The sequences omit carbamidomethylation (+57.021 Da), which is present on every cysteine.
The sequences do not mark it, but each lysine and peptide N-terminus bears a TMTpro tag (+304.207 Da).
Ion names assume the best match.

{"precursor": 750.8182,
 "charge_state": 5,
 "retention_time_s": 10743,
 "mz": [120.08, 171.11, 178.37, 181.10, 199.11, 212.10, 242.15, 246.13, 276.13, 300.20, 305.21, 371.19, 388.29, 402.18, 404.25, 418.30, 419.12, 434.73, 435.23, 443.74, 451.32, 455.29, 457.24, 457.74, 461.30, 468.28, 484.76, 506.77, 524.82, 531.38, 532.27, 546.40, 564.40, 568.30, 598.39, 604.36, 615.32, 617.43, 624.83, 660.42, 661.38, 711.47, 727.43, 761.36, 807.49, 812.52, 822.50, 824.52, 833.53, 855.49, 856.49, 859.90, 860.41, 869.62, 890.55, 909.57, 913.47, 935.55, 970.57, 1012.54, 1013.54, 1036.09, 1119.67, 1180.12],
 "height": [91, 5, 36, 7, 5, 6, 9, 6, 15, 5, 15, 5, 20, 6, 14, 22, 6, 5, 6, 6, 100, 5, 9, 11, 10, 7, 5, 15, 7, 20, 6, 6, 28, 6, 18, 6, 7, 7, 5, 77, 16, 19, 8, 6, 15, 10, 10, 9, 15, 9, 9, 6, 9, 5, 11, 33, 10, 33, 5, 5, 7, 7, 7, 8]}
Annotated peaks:
mz,ion
120.08,imm(F)
171.11,int PT-CO
181.10,int PT-H2O
199.11,int PT
242.15,int QL
276.13,int FQ
305.21,tag ion
371.19,int QLE
402.18,int CIQ
418.30,b1
419.12,int CEE
451.32,y1
455.29,y5^2
531.38,b2
546.40,y2-H2O
564.40,y2
617.43,int ALK
660.42,b3
711.47,y3
807.49,b4
812.52,y4
824.52,b9-NH3^2
890.55,b10^2
909.57,y5
935.55,b5
1119.67,b7
Putative peptide: LLEFQLALKDCEECIQLEPTFIK
Certainty: high, 99%
Next best: none
Precursor mass error: -1.6 ppm; Bonds covered: 12 of 22; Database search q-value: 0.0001; From protein: Stress-induced-phosphoprotein 1 (Stip1, Q60864); Position in protein: 407-429; Protein's organism: Mus musculus; Precursor neutral mass: 3749.055 Da; Order taken from the database: L6-A7, L8-D10, C11-E18

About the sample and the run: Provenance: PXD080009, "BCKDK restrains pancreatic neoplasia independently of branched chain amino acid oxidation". Sample origin: Mus musculus. Proteins were subjected to digestion with trypsin. Acquired on Orbitrap Fusion Lumos with HCD.